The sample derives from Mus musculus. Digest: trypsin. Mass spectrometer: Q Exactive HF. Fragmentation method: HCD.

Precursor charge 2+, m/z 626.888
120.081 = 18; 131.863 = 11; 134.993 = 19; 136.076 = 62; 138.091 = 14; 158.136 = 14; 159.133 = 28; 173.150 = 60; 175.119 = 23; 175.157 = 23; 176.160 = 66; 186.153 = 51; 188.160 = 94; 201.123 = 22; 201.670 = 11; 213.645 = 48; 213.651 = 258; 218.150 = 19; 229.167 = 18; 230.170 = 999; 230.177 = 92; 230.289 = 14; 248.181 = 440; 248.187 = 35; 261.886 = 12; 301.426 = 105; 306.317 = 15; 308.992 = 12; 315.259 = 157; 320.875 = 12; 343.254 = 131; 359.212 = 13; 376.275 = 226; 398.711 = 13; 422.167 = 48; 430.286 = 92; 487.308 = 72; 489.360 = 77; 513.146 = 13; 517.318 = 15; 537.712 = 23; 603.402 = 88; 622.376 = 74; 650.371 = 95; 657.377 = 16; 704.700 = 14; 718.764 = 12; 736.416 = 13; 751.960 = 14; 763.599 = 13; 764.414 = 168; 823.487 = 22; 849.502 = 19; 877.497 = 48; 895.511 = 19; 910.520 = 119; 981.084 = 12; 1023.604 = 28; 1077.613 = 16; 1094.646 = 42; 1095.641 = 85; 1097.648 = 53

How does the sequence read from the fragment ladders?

For the precursor at m/z 626.888 in charge state 2+, the neutral mass is 1251.761 Da.

y ladder, starting at 19.018 for water plus a proton, read from the C-terminus:
y1 376.275: +357.257 = K(+229.16)
y2 489.360: +113.085 = L/I
y3 603.402: +114.042 = N
y5 823.487: +220.085 = a gap (could be G + Y, in either order)
y6 910.520: +87.033 = S
What is left from the last y ion to MH+: 342.25 = L/I with the terminal +229.16

b ions, from the N-terminus, starting at a proton (1.007):
b1 343.254: +342.247 = L/I with the terminal +229.16
b2 430.286: +87.032 = S
b3 487.308: +57.022 = G
b4 650.371: +163.063 = Y
b5 764.414: +114.043 = N
b6 877.497: +113.083 = L/I
Final b -> MH+ less water: 357.26 = K(+229.16)

The matched sequence, [+229.1629]-ISGYNIK[+229.1629], has a theoretical mass of 1251.759 Da. Caveat: nothing in these steps tells L from I.

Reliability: 0.99
Assigned peaks:
136.08  Y immonium
230.17  intact tag
315.26  a1
343.25  b1
376.28  y1
422.17  internal SGYN
430.29  b2
487.31  b3
489.36  y2
603.40  y3
622.38  a4
650.37  b4
736.42  a5
764.41  b5
823.49  y5
849.50  a6
877.50  b6
910.52  y6